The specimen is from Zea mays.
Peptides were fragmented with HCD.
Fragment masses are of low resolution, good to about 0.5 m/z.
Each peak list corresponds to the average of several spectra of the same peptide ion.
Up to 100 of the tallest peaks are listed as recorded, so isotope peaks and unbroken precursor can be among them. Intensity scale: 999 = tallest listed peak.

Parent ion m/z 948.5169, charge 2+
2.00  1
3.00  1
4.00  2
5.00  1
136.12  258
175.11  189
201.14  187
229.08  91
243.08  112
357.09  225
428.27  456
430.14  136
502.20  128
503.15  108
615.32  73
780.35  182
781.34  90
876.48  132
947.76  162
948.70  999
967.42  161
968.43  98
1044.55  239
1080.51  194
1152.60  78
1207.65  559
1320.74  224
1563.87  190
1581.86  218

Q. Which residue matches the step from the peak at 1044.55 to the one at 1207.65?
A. The gap amounts to 163.10; the matching residue is tyrosine (Y) at residue mass 163.06.

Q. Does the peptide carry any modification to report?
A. None to report.

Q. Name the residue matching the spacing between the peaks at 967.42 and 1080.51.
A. The gap equals 113.09 and corresponds to leucine or isoleucine (L/I), which has a residue mass of 113.08.

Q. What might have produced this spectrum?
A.
  GFKDQIYDIFQLLPAK (almost certain)

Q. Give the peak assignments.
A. 136.12 -> imm(Y) | 201.14 -> y2-NH3 | 428.27 -> y4 | 430.14 -> b4-H2O | 967.42 -> b8 | 968.43 -> b8 iso1 | 1044.55 -> y9 | 1080.51 -> b9 | 1207.65 -> y10 | 1320.74 -> y11 | 1563.87 -> y13 | 1581.86 -> b13